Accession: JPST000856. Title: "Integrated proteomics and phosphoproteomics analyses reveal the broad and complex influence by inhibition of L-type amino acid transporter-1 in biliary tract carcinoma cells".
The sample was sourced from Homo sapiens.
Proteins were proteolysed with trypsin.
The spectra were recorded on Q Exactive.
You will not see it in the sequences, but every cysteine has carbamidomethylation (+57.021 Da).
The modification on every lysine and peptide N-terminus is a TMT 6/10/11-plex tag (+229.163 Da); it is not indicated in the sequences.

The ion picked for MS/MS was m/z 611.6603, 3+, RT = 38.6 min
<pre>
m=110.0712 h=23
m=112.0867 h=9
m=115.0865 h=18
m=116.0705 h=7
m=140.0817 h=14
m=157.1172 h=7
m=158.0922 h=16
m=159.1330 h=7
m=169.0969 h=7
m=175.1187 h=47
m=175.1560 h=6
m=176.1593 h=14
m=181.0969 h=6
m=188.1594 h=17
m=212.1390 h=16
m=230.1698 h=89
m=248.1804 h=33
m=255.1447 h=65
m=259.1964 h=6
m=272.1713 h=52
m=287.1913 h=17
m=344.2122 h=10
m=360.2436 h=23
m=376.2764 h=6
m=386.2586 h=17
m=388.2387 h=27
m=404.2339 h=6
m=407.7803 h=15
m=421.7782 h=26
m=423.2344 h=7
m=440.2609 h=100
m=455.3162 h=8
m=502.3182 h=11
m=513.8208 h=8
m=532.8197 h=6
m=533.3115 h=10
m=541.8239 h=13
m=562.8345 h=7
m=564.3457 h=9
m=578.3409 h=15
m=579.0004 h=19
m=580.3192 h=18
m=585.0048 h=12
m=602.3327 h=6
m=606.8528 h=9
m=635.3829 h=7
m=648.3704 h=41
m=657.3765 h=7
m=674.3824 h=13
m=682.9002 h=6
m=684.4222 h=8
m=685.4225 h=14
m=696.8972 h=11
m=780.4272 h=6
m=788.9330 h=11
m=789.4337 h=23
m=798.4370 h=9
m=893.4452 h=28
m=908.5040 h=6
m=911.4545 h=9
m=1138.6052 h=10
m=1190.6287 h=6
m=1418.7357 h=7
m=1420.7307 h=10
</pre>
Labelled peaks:
y1 175.1187
y2 272.1713
y4 440.2609
b1 287.1913
b2 388.2387
b4²⁺ 421.7782
b6²⁺ 513.8208
b7²⁺ 578.3409
b8²⁺ 606.8528
y1-NH3 158.0922
y2-NH3 255.1447
y4-NH3 423.2344
y6-H3PO4 580.3192
y9-H3PO4 893.4452
y11-H3PO4²⁺ 674.3824
b9-H3PO4²⁺ 648.3704
b10-H3PO4²⁺ 696.8972
a1 259.1964
a2 360.2436
p-H3PO4³⁺ 579.0004
internal PA 169.0969
internal PK 455.3162
R-NH3 immonium 112.0867
whole tag 230.1698
Best match: GTPKPSEGT[+79.9663]PAPR - 0.99
Modified residues: phosphorylation on T9
Chemical formula: C71[13C]8H132N19[15N]2O26P
Error: -0.5 ppm
Bond coverage: 9 of 12
From protein: MICAL-like protein 1 (MICALL1, Q8N3F8)
Residues the ladder does not order: P3-K4, P5-S6, P10-A11